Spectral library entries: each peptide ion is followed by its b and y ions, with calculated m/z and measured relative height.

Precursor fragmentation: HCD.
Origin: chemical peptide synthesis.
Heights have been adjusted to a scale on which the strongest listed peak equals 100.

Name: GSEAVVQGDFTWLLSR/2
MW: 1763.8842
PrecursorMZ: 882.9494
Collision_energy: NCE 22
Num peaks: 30
145.061 2 b2
175.119 6 y1
262.151 27 y2
274.103 6 b3
345.140 39 b4
375.235 21 y3
444.209 79 b5
488.319 20 y4
543.277 57 b6
611.814 3 y10(2+)
661.349 10 y11(2+)
671.336 37 b7
674.398 16 y5
710.883 6 y12(2+)
728.357 7 b8
746.401 6 y13(2+)
775.446 13 y6
810.923 4 y14(2+)
843.384 6 b9
922.515 14 y7
990.453 6 b10
1037.542 16 y8
1091.500 7 b11
1094.563 100 y9
1222.621 91 y10
1277.580 5 b12
1321.690 84 y11
1390.664 6 b13
1420.758 10 y12
1503.748 5 b14

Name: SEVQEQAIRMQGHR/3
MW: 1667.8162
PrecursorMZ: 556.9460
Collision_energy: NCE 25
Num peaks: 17
175.119 3 y1
217.082 45 b2
316.150 10 b3
369.199 2 y3
392.703 7 y6(2+)
444.209 3 b4
449.245 5 y7(2+)
484.764 10 y8(2+)
521.270 1 b9(2+)
548.793 18 y9(2+)
573.251 2 b5
613.315 46 y10(2+)
628.298 1 y5
677.344 85 y11(2+)
679.330 1 b12(2+)
726.878 100 y12(2+)
791.399 2 y13(2+)

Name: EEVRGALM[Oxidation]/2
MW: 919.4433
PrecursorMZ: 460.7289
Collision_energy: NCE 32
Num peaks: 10
166.053 100 y1
259.092 5 b2
279.137 14 y2
514.262 3 b4
563.297 7 y5
571.283 2 b5
642.321 17 b6
662.365 14 y6
755.405 22 b7
791.408 3 y7

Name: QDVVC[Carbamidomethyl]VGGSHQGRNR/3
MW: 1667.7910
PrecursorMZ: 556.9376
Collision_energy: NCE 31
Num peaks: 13
175.119 4 y1
244.093 11 b2
343.161 9 b3
384.205 1 y6(2+)
442.230 3 b4
456.231 5 y8(2+)
484.742 52 y9(2+)
534.276 40 y10(2+)
584.264 1 b11(2+)
614.292 100 y11(2+)
663.826 59 y12(2+)
713.360 34 y13(2+)
770.874 17 y14(2+)

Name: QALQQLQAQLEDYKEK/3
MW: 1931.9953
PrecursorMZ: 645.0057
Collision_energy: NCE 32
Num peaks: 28
147.113 18 y1
200.103 70 b2
276.155 44 y2
284.160 5 y4(2+)
313.187 59 b3
404.250 30 y3
441.246 36 b4
462.737 13 y7(2+)
526.767 5 y8(2+)
562.285 22 y9(2+)
567.314 60 y4
569.304 44 b5
626.314 15 y10(2+)
682.341 49 y5
682.856 29 y11(2+)
746.886 20 y12(2+)
810.447 10 b7
810.915 10 y13(2+)
811.383 100 y6
867.457 15 y14(2+)
902.976 5 y15(2+)
924.467 100 y7
1052.526 40 y8
1123.563 85 y9
1251.622 23 y10
1364.706 12 y11
1366.696 4 b12
1492.764 3 y12

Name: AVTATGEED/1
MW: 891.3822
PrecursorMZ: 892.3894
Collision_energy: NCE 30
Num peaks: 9
171.113 34 b2
263.087 45 y2
272.160 100 b3
343.198 77 b4
444.245 60 b5
449.151 40 y4
501.267 27 b6
550.199 91 y5
630.309 48 b7

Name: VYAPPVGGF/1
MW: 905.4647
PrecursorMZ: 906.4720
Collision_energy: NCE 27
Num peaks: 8
334.176 1 b3
431.229 1 b4
476.250 5 y5
573.303 100 y6
627.350 4 b6
644.340 11 y7
684.372 4 b7
741.393 2 b8